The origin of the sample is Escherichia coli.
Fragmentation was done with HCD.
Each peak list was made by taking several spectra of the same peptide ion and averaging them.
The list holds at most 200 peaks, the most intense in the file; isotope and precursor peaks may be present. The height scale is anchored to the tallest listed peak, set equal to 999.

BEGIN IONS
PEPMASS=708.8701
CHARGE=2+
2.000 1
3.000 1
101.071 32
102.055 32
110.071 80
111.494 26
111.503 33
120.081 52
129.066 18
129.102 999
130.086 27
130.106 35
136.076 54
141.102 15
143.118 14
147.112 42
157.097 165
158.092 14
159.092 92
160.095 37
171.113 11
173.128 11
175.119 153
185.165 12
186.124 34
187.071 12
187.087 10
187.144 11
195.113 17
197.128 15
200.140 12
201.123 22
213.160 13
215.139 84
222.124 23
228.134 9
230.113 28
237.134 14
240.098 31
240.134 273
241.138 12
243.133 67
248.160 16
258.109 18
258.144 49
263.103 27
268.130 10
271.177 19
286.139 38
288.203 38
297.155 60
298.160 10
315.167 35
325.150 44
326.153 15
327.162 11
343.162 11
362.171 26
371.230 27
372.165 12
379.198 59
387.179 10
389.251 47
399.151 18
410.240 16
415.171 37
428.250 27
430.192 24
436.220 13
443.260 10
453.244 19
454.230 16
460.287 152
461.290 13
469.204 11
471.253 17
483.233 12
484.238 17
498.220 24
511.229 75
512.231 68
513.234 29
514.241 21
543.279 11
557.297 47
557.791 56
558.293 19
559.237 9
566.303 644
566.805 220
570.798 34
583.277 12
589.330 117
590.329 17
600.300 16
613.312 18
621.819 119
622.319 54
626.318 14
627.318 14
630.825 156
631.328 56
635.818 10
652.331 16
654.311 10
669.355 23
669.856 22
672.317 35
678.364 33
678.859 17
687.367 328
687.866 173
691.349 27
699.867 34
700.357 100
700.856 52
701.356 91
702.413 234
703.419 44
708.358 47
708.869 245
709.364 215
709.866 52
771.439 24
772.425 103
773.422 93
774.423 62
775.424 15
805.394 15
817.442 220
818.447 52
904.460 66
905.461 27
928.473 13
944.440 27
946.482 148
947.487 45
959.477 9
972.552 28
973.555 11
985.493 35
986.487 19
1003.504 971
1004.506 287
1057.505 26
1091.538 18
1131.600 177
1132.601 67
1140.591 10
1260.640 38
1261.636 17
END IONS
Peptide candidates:
#1 (carb)-LEKGEDLEATIR	likely, 75%
#2 (carb)-LEKGEDLEATLR	unlikely, 20%
Fragment annotation for the first candidate:
  175.119 y1
  288.203 y2
  389.251 y3
  460.287 y4
  589.330 y5
  702.413 y6
  817.442 y7
  946.482 y8
  1003.504 y9
  1131.600 y10
  566.303 y10++
  1260.640 y11
  630.825 y11++
  157.097 b1
  286.139 b2
  471.253 b4
  600.300 b5
  621.819 b11++
  158.092 y1-NH3
  271.177 y2-NH3
  443.260 y4-NH3
  928.473 y8-H2O
  985.493 y9-H2O
  557.297 y10-H2O++
  557.791 y10-NH3++
  268.130 b2-H2O
  453.244 b4-H2O
  454.230 b4-NH3
  583.277 b5-NH3
  129.102 a1
  258.144 a2
  699.867 prec-H2O++
  700.357 prec-NH3++
  708.869 prec++
  186.124 internal KG
  187.071 internal GE
  187.144 internal TI-CO
  197.128 internal TI-H2O
  215.139 internal TI
  243.133 internal LE
  297.155 internal EKG-H2O
  315.167 internal EKG
  430.192 internal KGED
  102.055 immonium E
  130.106 a1 isotope
  298.160 internal EKG-H2O isotope
  461.290 y4 isotope
  558.293 y10-NH3++ isotope
  566.805 y10++ isotope
  590.329 y5 isotope
  622.319 b11++ isotope
  631.328 y11++ isotope
  700.856 prec-NH3++ isotope
  703.419 y6 isotope
  709.364 prec++ isotope
  709.866 prec++ 2nd isotope
  818.447 y7 isotope
  947.487 y8 isotope
  986.487 y9-H2O isotope
  1004.506 y9 isotope
  1132.601 y10 isotope
  1261.636 y11 isotope